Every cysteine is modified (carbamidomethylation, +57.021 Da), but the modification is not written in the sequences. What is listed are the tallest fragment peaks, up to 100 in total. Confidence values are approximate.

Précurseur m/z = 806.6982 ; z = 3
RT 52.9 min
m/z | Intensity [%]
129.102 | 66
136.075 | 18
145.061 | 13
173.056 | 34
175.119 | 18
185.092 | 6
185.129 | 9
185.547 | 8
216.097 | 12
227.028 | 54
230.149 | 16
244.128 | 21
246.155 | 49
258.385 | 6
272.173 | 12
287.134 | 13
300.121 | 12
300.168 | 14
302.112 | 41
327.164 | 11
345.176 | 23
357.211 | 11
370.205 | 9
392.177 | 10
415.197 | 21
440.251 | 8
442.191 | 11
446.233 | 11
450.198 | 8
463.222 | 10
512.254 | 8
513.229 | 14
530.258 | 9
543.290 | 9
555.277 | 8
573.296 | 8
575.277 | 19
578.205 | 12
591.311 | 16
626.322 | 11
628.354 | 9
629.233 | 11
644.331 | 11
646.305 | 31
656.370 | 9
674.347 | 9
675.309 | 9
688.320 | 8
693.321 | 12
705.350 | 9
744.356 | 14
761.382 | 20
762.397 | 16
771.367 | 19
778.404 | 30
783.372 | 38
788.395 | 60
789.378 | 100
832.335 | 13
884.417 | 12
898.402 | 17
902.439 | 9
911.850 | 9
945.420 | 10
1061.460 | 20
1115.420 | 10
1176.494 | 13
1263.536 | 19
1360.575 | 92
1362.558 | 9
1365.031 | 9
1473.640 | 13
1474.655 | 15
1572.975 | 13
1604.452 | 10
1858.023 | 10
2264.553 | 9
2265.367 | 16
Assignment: [+43.0058]-EETKDWILPSDYDHAEAEAR (confidence 80%); alternatively EETK[+43.0058]DWILPSDYDHAEAEAR (confidence 5%)
Taxon: Homo sapiens; Measured neutral mass: 2417.073 Da
Ions assigned, assuming the first: 136.075 [imm. Y], 145.061 [a1], 173.056 [b1], 175.119 [y1], 246.155 [y2], 327.164 [int TKD-H2O], 345.176 [int TKD], 415.197 [int DWI], 446.233 [y4], 513.229 [b4-H2O], 543.290 [int KDWI], 575.277 [y5], 578.205 [int PSDYD], 629.233 [b5-NH3], 646.305 [y6], 783.372 [y7], 832.335 [b6], 898.402 [y8], 945.420 [b7], 1061.460 [y9], 1176.494 [y10], 1263.536 [y11], 1360.575 [y12], 1473.640 [y13], 1474.655 [y13 isotope]

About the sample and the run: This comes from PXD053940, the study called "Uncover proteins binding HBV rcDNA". The material is from Homo sapiens. Peptides were generated by digestion with trypsin. MS instrument: Orbitrap Exploris 480 | fragmentation: HCD.